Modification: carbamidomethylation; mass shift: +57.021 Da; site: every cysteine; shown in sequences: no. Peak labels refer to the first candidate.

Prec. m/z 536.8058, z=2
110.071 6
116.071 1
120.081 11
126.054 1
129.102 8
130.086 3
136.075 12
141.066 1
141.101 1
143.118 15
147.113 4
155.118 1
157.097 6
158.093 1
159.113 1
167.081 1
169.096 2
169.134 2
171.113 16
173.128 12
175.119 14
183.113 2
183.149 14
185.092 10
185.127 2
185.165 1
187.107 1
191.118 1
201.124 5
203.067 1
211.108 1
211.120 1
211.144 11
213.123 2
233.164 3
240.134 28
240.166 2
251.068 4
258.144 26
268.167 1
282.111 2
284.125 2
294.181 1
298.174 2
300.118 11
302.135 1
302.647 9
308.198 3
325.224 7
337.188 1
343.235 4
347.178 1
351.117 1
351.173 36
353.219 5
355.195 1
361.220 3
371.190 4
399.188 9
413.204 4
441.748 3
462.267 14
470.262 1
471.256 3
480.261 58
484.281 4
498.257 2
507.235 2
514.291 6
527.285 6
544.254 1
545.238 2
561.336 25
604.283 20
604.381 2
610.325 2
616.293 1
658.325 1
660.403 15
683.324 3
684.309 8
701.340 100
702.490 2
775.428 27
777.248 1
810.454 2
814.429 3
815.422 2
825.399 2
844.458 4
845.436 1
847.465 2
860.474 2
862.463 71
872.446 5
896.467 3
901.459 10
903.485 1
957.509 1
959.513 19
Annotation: 175.119 y1, 361.220 y3, 462.267 y4, 561.336 y5, 660.403 y6, 775.428 y7, 862.463 y8, 959.513 y9, 480.261 y9++, 211.144 b2, 298.174 b3, 413.204 b4, 158.093 y1-NH3, 844.458 y8-H2O, 845.436 y8-NH3, 471.256 y9-H2O++, 183.149 a2, 284.125 internal SDV-H2O, 300.118 internal PSD, 302.135 internal SDV, 399.188 internal PSDV, 498.257 internal PSDVV
Ranked matches:
* LPSDVVTSVR, probability 0.90
Mods: none
Elemental formula: C46H81N13O16
Theoretical neutral mass: 1071.5924 Da
Mass error: +4.3 ppm
Explained intensity: 40%
Bond coverage: 8 of 9
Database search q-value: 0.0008
Precursor neutral mass: 1071.597 Da
Probable second peptide in the scan: GLSLPPACTR (2+), giving 171.113 b2, 258.144 b3, 507.235 y4, 604.283 y5, 701.340 y6, 814.429 y7, 901.459 y8

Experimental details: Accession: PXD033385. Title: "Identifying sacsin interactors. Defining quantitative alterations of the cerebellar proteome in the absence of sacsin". Species listed for the study: Homo sapiens and Mus musculus. Sample details: strain: C57BL/6; material: cerebellum; genotype: wild type; extract: whole tissue lysate (8 M urea); method: Orbitrap Exploris 480. Protease: trypsin. Fragmented using HCD.